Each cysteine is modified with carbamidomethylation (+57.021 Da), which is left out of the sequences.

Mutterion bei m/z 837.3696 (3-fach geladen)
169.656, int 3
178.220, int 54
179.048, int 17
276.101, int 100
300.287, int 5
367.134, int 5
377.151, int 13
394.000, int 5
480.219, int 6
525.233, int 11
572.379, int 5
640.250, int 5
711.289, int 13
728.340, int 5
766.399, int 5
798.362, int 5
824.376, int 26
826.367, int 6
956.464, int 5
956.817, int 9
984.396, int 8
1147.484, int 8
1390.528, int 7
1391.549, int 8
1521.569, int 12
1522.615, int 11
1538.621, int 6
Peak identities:
179.048,y1 +C
276.101,y2 +P
377.151,y3 +T
367.134,b3 +HND
480.219,b4 +I
640.250,b5 +C
711.289,b6 +A
824.376,b7 +I
984.396,b8 +C
1147.484,b9 +Y
1390.528,b11 +QD
1521.569,b12 +M
Candidate: HNDICAICYQDMK(+114.04)SAVITPC (near certain)
Molecular formula: C103H164N30O35S4
Calculated mass: 2509.0858 Da
Error: +0.5 ppm
Share of listed intensity explained: 60%
Bonds covered: 12 of 19
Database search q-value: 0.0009
Protein's organism: Homo sapiens
Peptide ends: one end was not made by the enzyme
Order taken from the database: H1-D3, Q10-D11, K13-I17

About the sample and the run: Species of origin: Homo sapiens. Sample conditions: strain: HEK293T; material: cells; extract: K-ε-GG ubiquitin remnant peptide enrichment. Cleavage enzyme: trypsin. Acquired on Orbitrap Fusion Lumos with HCD.